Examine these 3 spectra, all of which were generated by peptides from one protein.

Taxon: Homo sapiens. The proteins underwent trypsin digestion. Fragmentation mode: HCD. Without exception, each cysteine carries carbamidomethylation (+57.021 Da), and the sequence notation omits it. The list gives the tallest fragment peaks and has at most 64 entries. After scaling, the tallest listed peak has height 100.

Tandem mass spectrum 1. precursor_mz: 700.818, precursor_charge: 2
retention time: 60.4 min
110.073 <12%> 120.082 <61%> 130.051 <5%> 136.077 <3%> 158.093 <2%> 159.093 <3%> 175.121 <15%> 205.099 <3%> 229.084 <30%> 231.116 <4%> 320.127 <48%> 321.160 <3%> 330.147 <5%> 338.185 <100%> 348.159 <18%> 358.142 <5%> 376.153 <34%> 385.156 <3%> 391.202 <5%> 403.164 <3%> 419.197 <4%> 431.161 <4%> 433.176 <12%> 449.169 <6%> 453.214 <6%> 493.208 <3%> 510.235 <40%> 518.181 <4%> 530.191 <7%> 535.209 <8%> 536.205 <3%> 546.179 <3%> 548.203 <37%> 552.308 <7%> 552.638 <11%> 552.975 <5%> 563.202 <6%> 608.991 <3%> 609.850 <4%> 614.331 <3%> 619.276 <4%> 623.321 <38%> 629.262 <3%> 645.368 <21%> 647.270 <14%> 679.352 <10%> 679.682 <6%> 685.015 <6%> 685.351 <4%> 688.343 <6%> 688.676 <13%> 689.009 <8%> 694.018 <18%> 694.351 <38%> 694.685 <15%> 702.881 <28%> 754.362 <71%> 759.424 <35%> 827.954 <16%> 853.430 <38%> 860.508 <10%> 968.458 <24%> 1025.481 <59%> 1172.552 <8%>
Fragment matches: 175.121 (y1 +R) | 338.185 (y2 +Y) | 453.214 (y3 +D) | 510.235 (y4 +G) | 623.321 (y5 +L) | 754.362 (y6 +M) | 853.430 (y7 +V) | 968.458 (y8 +D) | 1025.481 (y9 +G) | 1172.552 (y10 +F) | 229.084 (b2 +(ac)-GE) | 376.153 (b3 +F) | 433.176 (b4 +G) | 548.203 (b5 +D) | 647.270 (b6 +V) | 158.093 (y1-NH3) | 321.160 (y2-NH3) | 493.208 (y4-NH3) | 358.142 (b3-H2O) | 530.191 (b5-H2O) | 629.262 (b6-H2O) | 348.159 (a3) | 619.276 (a6) | 205.099 (FG internal) | 320.127 (FGD internal) | 419.197 (FGDV internal) | 449.169 (EFGD internal) | 120.082 (imm F) | 136.077 (imm Y)
Candidates, best first:
1. (ac)-GEFGDVMLGDYR (confidence 0.99)

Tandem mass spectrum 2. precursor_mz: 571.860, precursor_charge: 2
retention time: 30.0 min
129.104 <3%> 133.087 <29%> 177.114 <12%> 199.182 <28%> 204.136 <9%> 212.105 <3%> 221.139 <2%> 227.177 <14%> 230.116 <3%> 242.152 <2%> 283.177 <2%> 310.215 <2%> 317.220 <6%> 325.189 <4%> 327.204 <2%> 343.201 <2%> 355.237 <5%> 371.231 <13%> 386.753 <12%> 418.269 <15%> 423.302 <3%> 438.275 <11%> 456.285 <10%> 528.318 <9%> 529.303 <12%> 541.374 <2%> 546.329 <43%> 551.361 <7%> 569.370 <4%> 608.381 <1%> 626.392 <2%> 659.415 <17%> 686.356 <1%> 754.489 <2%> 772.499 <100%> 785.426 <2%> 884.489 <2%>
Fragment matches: 204.136 (y2 +GK) | 317.220 (y3 +I) | 418.269 (y4 +T) | 546.329 (y5 +Q) | 659.415 (y6 +L) | 772.499 (y7 +L) | 386.753 (y7^2) | 371.231 (b3 +ELK) | 129.104 (y1-H2O) | 528.318 (y5-H2O) | 529.303 (y5-NH3) | 754.489 (y7-H2O) | 199.182 (LL-CO internal) | 212.105 (QT-H2O internal) | 227.177 (LL internal) | 230.116 (QT internal) | 242.152 (LQ internal) | 325.189 (LQT-H2O internal) | 343.201 (LQT internal) | 355.237 (LLQ internal) | 456.285 (LLQT internal)
Candidates, best first:
1. ELKLLQTIGK (confidence 0.90)

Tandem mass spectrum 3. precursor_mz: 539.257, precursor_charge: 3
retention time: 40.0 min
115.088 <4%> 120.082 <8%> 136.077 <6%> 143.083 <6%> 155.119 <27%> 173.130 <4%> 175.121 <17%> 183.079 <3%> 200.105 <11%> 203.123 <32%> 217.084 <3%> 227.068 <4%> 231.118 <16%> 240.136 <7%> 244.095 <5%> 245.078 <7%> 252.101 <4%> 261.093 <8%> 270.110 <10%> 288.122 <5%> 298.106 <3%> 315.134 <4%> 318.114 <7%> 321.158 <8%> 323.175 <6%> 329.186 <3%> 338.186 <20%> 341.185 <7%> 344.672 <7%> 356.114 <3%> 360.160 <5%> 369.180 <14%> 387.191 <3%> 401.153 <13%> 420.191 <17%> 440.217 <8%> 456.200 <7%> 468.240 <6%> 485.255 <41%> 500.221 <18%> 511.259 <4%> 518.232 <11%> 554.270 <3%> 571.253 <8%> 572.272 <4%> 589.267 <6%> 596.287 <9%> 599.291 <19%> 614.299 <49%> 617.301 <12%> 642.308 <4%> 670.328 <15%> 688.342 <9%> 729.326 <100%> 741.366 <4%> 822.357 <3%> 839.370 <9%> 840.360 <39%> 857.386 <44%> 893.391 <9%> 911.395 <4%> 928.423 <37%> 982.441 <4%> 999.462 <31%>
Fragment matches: 175.121 (y1 +R) | 338.186 (y2 +Y) | 485.255 (y3 +F) | 614.299 (y4 +E) | 729.326 (y5 +D) | 857.386 (y6 +Q) | 928.423 (y7 +A) | 999.462 (y8 +A) | 231.118 (b2 +VM) | 360.160 (b3 +E) | 518.232 (b5 +GT) | 617.301 (b6 +V) | 688.342 (b7 +A) | 321.158 (y2-NH3) | 596.287 (y4-H2O) | 839.370 (y6-H2O) | 840.360 (y6-NH3) | 420.191 (y6-H2O^2) | 911.395 (y7-NH3) | 456.200 (y7-NH3^2) | 982.441 (y8-NH3) | 500.221 (b5-H2O) | 599.291 (b6-H2O) | 670.328 (b7-H2O) | 741.366 (b8-H2O) | 203.123 (a2) | 115.088 (AA-CO internal) | 143.083 (AA internal) | 200.105 (AQ internal) | 217.084 (DE-CO internal) | 227.068 (DE-H2O internal) | 244.095 (QD internal) | 245.078 (DE internal) | 261.093 (ME internal) | 270.110 (EGT-H2O internal) | 288.122 (EGT internal) | 315.134 (AQD internal) | 318.114 (MEG internal) | 329.186 (GTVA internal) | 387.191 (EGTV internal) | 120.082 (imm F) | 136.077 (imm Y)
Candidates, best first:
1. VMEGTVAAQDEFYR (confidence 0.99)

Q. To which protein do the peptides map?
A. Tyrosine-protein kinase CSK (CSK, P41240).

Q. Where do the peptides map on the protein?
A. VMEGTVAAQDEFYR (172-185), ELKLLQTIGK (194-203), GEFGDVMLGDYR (204-215).

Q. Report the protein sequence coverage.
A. 8% (36 of 450 residues).